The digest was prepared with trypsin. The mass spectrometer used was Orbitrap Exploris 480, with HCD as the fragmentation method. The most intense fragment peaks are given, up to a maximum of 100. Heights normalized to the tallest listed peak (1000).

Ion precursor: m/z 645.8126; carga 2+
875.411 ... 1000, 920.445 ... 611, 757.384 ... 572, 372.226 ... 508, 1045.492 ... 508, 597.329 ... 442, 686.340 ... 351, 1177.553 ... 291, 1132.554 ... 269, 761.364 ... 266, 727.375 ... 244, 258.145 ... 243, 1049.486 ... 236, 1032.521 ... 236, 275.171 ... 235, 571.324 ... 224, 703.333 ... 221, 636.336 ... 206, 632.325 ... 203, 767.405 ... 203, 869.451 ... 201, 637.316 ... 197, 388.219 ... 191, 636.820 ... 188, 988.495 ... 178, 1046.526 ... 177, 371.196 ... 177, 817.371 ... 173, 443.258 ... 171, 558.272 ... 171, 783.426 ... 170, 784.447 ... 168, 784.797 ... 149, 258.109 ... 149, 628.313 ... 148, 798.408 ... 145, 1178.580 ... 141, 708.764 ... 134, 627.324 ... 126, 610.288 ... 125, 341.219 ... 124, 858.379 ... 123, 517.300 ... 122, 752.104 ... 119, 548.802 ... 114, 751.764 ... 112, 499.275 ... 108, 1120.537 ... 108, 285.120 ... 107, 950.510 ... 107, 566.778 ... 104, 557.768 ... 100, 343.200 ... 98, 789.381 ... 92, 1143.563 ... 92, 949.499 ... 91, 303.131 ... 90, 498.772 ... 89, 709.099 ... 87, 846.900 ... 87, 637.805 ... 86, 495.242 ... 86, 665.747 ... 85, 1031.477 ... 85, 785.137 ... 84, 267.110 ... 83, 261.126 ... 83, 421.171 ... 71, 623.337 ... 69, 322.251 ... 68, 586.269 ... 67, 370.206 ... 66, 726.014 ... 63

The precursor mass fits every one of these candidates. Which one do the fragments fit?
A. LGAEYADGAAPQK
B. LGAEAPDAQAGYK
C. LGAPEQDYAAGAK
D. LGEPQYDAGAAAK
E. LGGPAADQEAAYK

Option A.

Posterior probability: 90%
Fragment annotation: 275.171 = y2 | 372.226 = y3 | 443.258 = y4 | 571.324 = y6 | 686.340 = y7 | 757.384 = y8 | 920.445 = y9 | 1049.486 = y10 | 1120.537 = y11 | 1177.553 = y12 | 371.196 = b4 | 258.145 = y2-NH3 | 1031.477 = y10-H2O | 343.200 = a4 | 636.820 = prec-H2O++ | 637.316 = prec-NH3++ | 258.109 = int(GAE) | 421.171 = int(GAEY)